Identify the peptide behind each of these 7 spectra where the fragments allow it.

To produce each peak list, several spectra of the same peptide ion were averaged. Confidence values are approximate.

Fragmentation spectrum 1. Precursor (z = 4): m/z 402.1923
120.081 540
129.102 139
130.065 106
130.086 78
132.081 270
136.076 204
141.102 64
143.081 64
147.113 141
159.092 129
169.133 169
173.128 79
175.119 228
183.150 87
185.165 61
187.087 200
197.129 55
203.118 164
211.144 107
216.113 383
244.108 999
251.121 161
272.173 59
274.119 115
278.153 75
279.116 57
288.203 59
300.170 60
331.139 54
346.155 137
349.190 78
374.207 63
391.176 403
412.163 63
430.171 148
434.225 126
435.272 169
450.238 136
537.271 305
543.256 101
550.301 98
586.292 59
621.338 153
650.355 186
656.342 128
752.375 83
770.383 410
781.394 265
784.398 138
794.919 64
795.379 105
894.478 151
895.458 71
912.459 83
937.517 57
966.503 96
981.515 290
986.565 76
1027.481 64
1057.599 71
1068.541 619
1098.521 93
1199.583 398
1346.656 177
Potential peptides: {"GWFM(+15.99)SSLMISTAMK": "85%", "GWFMSSLM(+15.99)ISTAMK": "10%"}
Peak identities under the best match:
120.081 540 immonium F
129.102 139 y1-18
130.065 106 ?
130.086 78 y1-17
132.081 270 ?
136.076 204 ?
141.102 64 ?
143.081 64 ?
147.113 141 y1
159.092 129 immonium W
169.133 169 ?
173.128 79 ?
175.119 228 ?
183.150 87 ?
185.165 61 ?
187.087 200 ?
197.129 55 ?
203.118 164 ?
211.144 107 ?
216.113 383 a2
244.108 999 b2
251.121 161 ?
272.173 59 ?
274.119 115 ?
278.153 75 y2
279.116 57 ?
288.203 59 ?
300.170 60 ?
331.139 54 ?
346.155 137 ?
349.190 78 y3
374.207 63 ?
391.176 403 b3
412.163 63 ?
430.171 148 ?
434.225 126 ?
435.272 169 ?
450.238 136 y4
537.271 305 y5
543.256 101 ?
550.301 98 ?
586.292 59 ?
621.338 153 ?
650.355 186 y6
656.342 128 ?
752.375 83 ?
770.383 410 ?
781.394 265 y7
784.398 138 ?
794.919 64 ?
795.379 105 ?
894.478 151 y8
895.458 71 ?
912.459 83 ?
937.517 57 ?
966.503 96 ?
981.515 290 y9
986.565 76 ?
1027.481 64 ?
1057.599 71 ?
1068.541 619 y10
1098.521 93 ?
1199.583 398 ?
1346.656 177 ?

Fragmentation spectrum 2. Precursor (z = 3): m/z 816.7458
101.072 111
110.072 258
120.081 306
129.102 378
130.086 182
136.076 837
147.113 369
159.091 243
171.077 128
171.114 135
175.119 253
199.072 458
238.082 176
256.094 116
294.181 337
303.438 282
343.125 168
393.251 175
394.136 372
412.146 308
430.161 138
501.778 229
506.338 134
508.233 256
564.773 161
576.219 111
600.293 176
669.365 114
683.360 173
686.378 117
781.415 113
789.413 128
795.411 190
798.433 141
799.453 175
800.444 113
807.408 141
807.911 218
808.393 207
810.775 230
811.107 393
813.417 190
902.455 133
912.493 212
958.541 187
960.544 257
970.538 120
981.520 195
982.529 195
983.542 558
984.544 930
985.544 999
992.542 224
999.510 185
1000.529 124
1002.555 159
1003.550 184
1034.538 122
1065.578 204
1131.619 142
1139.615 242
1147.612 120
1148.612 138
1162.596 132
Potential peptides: {"KGGNIGAAGSVSYM(+15.99)FDNTGVIVFK": "90%"}
Peak identities:
101.072 111 ?
110.072 258 ?
120.081 306 immonium F
129.102 378 y1-18
130.086 182 y1-17
136.076 837 immonium Y
147.113 369 y1
159.091 243 ?
171.077 128 ?
171.114 135 ?
175.119 253 ?
199.072 458 ?
238.082 176 ?
256.094 116 ?
294.181 337 y2
303.438 282 ?
343.125 168 ?
393.251 175 y3
394.136 372 ?
412.146 308 ?
430.161 138 ?
501.778 229 ?
506.338 134 y4
508.233 256 ?
564.773 161 ?
576.219 111 ?
600.293 176 ?
669.365 114 b8
683.360 173 ?
686.378 117 ?
781.415 113 ?
789.413 128 ?
795.411 190 b10-18
798.433 141 ?
799.453 175 ?
800.444 113 ?
807.408 141 ?
807.911 218 ?
808.393 207 ?
810.775 230 ?
811.107 393 ?
813.417 190 b10
902.455 133 ?
912.493 212 b11
958.541 187 ?
960.544 257 ?
970.538 120 ?
981.520 195 b12-18
982.529 195 b12-18+i
983.542 558 ?
984.544 930 ?
985.544 999 ?
992.542 224 y9
999.510 185 b12
1000.529 124 b12+i
1002.555 159 ?
1003.550 184 ?
1034.538 122 ?
1065.578 204 ?
1131.619 142 ?
1139.615 242 y10
1147.612 120 ?
1148.612 138 ?
1162.596 132 b13

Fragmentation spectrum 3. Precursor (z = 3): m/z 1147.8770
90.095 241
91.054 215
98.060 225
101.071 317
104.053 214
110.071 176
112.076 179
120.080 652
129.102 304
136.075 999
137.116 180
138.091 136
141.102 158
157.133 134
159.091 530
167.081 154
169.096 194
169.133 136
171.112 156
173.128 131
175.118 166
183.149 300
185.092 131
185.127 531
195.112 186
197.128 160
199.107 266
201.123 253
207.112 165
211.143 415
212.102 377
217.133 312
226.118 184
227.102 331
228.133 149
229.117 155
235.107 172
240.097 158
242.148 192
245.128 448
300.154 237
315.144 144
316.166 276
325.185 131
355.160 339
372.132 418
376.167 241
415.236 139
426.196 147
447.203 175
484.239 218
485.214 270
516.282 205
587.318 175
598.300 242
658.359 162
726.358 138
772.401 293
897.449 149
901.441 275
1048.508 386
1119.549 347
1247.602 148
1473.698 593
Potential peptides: {"(+58.01)-APNC(+57.02)LLLADLPFMAYATPEQAFENAATVMR(+58.01)": "60%", "SYNWDMMHKAAYFVANGARFIATNPDTHGR": "15%"}
Peak identities under the best match:
90.095 241 ?
91.054 215 ?
98.060 225 ?
101.071 317 immonium Q
104.053 214 immonium M
110.071 176 ?
112.076 179 ?
120.080 652 immonium F
129.102 304 ?
136.075 999 immonium Y
137.116 180 ?
138.091 136 ?
141.102 158 ?
157.133 134 ?
159.091 530 ?
167.081 154 ?
169.096 194 ?
169.133 136 ?
171.112 156 ?
173.128 131 ?
175.118 166 ?
183.149 300 ?
185.092 131 ?
185.127 531 ?
195.112 186 ?
197.128 160 ?
199.107 266 a2
201.123 253 ?
207.112 165 ?
211.143 415 ?
212.102 377 ?
217.133 312 ?
226.118 184 ?
227.102 331 b2
228.133 149 ?
229.117 155 ?
235.107 172 ?
240.097 158 ?
242.148 192 ?
245.128 448 ?
300.154 237 ?
315.144 144 ?
316.166 276 ?
325.185 131 ?
355.160 339 ?
372.132 418 ?
376.167 241 ?
415.236 139 ?
426.196 147 ?
447.203 175 ?
484.239 218 ?
485.214 270 ?
516.282 205 ?
587.318 175 ?
598.300 242 ?
658.359 162 ?
726.358 138 ?
772.401 293 ?
897.449 149 ?
901.441 275 ?
1048.508 386 ?
1119.549 347 ?
1247.602 148 ?
1473.698 593 ?

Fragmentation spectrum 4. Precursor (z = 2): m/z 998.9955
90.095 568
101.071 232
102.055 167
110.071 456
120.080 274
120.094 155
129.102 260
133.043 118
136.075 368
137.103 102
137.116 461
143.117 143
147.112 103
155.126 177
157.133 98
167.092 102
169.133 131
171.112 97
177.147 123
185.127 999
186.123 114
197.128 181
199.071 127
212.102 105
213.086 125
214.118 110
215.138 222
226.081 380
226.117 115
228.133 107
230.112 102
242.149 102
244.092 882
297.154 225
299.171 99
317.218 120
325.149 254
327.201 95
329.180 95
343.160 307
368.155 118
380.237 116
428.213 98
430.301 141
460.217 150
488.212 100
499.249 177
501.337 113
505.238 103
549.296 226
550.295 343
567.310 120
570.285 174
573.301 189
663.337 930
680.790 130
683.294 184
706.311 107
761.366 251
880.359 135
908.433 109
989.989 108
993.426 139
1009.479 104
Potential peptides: {"ENVLTDGIQTFPDR(+10.01)TDR(+10.01)": "90%"}
Peak identities:
90.095 568 ?
101.071 232 immonium Q
102.055 167 a1
110.071 456 ?
120.080 274 immonium F
120.094 155 ?
129.102 260 ?
133.043 118 ?
136.075 368 ?
137.103 102 ?
137.116 461 ?
143.117 143 int(GI-28)
147.112 103 ?
155.126 177 ?
157.133 98 ?
167.092 102 ?
169.133 131 ?
171.112 97 int(GI)
177.147 123 ?
185.127 999 y1
186.123 114 int(NV-28)
197.128 181 int(LT-18)
199.071 127 ?
212.102 105 int(QT-18)
213.086 125 int(PD)
214.118 110 int(NV)
215.138 222 int(LT)
226.081 380 b2-18
226.117 115 ?
228.133 107 ?
230.112 102 int(QT)
242.149 102 int(IQ)
244.092 882 b2
297.154 225 ?
299.171 99 int(GIQ)
317.218 120 ?
325.149 254 b3-18
327.201 95 int(NVL)
329.180 95 ?
343.160 307 b3
368.155 118 ?
380.237 116 ?
428.213 98 ?
430.301 141 ?
460.217 150 ?
488.212 100 ?
499.249 177 ?
501.337 113 ?
505.238 103 ?
549.296 226 y4-18
550.295 343 ?
567.310 120 y4
570.285 174 ?
573.301 189 ?
663.337 930 y11(2+)
680.790 130 ?
683.294 184 ?
706.311 107 ?
761.366 251 ?
880.359 135 ?
908.433 109 ?
989.989 108 p-18(2+)
993.426 139 ?
1009.479 104 ?

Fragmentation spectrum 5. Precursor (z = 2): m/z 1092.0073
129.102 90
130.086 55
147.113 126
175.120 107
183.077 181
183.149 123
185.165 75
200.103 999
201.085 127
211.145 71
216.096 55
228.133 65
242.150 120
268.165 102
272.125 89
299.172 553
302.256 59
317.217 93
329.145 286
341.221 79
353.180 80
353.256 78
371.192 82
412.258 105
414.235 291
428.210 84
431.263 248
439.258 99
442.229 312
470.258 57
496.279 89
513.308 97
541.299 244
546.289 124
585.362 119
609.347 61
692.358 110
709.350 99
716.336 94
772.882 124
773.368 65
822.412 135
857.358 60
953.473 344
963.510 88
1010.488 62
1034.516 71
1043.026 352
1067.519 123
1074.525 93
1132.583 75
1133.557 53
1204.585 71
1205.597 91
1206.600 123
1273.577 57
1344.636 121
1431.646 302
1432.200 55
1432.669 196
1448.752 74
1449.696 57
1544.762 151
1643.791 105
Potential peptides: {"AEAGIVISAS(+79.96)HNPFYDNGIK": "99%"}
Peak identities:
129.102 90 y1-18
130.086 55 y1-17
147.113 126 y1
175.120 107 ?
183.077 181 b2-18
183.149 123 ?
185.165 75 ?
200.103 999 ?
201.085 127 b2
211.145 71 ?
216.096 55 ?
228.133 65 ?
242.150 120 int(AGI)
268.165 102 ?
272.125 89 b3
299.172 553 ?
302.256 59 ?
317.217 93 y3
329.145 286 b4
341.221 79 int(AGIV)
353.180 80 ?
353.256 78 ?
371.192 82 int(EAGI)
412.258 105 ?
414.235 291 y4-17
428.210 84 ?
431.263 248 y4
439.258 99 ?
442.229 312 b5
470.258 57 ?
496.279 89 ?
513.308 97 a6
541.299 244 b6
546.289 124 y5
585.362 119 ?
609.347 61 ?
692.358 110 ?
709.350 99 y6
716.336 94 ?
772.882 124 ?
773.368 65 ?
822.412 135 ?
857.358 60 ?
953.473 344 y8
963.510 88 ?
1010.488 62 ?
1034.516 71 ?
1043.026 352 ?
1067.519 123 y9
1074.525 93 ?
1132.583 75 ?
1133.557 53 ?
1204.585 71 y10
1205.597 91 y10+i
1206.600 123 y10+2i
1273.577 57 ?
1344.636 121 ?
1431.646 302 ?
1432.200 55 ?
1432.669 196 ?
1448.752 74 ?
1449.696 57 ?
1544.762 151 ?
1643.791 105 ?

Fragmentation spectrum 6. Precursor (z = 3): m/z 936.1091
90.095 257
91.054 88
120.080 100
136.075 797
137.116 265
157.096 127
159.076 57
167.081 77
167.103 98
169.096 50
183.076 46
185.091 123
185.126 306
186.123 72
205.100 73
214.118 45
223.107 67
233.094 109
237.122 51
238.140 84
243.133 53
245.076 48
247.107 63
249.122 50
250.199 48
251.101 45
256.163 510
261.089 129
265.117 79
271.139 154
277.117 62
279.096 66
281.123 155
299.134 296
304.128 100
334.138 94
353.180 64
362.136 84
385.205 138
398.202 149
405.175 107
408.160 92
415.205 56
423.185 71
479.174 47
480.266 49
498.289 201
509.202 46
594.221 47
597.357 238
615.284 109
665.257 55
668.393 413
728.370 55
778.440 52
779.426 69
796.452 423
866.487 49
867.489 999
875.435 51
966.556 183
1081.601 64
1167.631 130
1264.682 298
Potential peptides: {"ASYTMEF(+0.98)LK(+0.98)YDEAPSNVAQAVIEAR(+0.98)": "55%"}
Peak identities:
90.095 257 ?
91.054 88 ?
120.080 100 immonium F
136.075 797 immonium Y
137.116 265 ?
157.096 127 ?
159.076 57 b2
167.081 77 ?
167.103 98 ?
169.096 50 ?
183.076 46 ?
185.091 123 ?
185.126 306 ?
186.123 72 ?
205.100 73 ?
214.118 45 ?
223.107 67 ?
233.094 109 ?
237.122 51 ?
238.140 84 ?
243.133 53 ?
245.076 48 ?
247.107 63 ?
249.122 50 ?
250.199 48 ?
251.101 45 ?
256.163 510 ?
261.089 129 ?
265.117 79 ?
271.139 154 ?
277.117 62 ?
279.096 66 ?
281.123 155 ?
299.134 296 ?
304.128 100 b3-18
334.138 94 ?
353.180 64 ?
362.136 84 ?
385.205 138 y7-18(2+)
398.202 149 ?
405.175 107 b4-18
408.160 92 ?
415.205 56 ?
423.185 71 b4
479.174 47 ?
480.266 49 ?
498.289 201 ?
509.202 46 ?
594.221 47 ?
597.357 238 ?
615.284 109 ?
665.257 55 b6-18
668.393 413 ?
728.370 55 y14(2+)
778.440 52 ?
779.426 69 ?
796.452 423 ?
866.487 49 ?
867.489 999 ?
875.435 51 ?
966.556 183 ?
1081.601 64 ?
1167.631 130 ?
1264.682 298 ?

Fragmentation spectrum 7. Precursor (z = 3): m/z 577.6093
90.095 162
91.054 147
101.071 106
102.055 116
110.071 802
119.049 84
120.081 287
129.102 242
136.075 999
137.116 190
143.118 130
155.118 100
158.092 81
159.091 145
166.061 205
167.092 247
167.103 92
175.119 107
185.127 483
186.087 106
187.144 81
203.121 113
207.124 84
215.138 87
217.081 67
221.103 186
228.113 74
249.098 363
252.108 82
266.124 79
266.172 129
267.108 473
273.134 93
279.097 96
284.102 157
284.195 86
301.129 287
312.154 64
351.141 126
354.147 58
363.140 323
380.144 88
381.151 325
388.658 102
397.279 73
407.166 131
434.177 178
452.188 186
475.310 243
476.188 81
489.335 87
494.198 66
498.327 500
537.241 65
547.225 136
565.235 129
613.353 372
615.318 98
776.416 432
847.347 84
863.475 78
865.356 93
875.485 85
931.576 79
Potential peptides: {"YHPHGDSAVYN(+0.98)TIVR(+0.98)": "60%"}
Peak identities:
90.095 162 ?
91.054 147 ?
101.071 106 ?
102.055 116 ?
110.071 802 immonium H
119.049 84 ?
120.081 287 ?
129.102 242 ?
136.075 999 immonium Y
137.116 190 ?
143.118 130 ?
155.118 100 ?
158.092 81 y1-18
159.091 145 ?
166.061 205 ?
167.092 247 ?
167.103 92 ?
175.119 107 ?
185.127 483 ?
186.087 106 ?
187.144 81 ?
203.121 113 ?
207.124 84 ?
215.138 87 ?
217.081 67 ?
221.103 186 ?
228.113 74 ?
249.098 363 ?
252.108 82 ?
266.124 79 ?
266.172 129 ?
267.108 473 ?
273.134 93 a2
279.097 96 ?
284.102 157 ?
284.195 86 ?
301.129 287 b2
312.154 64 ?
351.141 126 ?
354.147 58 b6(2+)
363.140 323 ?
380.144 88 int(YN(+0.98)T)
381.151 325 ?
388.658 102 b7-18(2+)
397.279 73 ?
407.166 131 int(PHGD)
434.177 178 ?
452.188 186 ?
475.310 243 ?
476.188 81 ?
489.335 87 ?
494.198 66 int(PHGDS)
498.327 500 ?
537.241 65 ?
547.225 136 ?
565.235 129 int(PHGDSA)
613.353 372 ?
615.318 98 ?
776.416 432 ?
847.347 84 b8-18
863.475 78 ?
865.356 93 b8
875.485 85 ?
931.576 79 ?

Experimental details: Species sampled: Escherichia coli. Precursor fragmentation: HCD.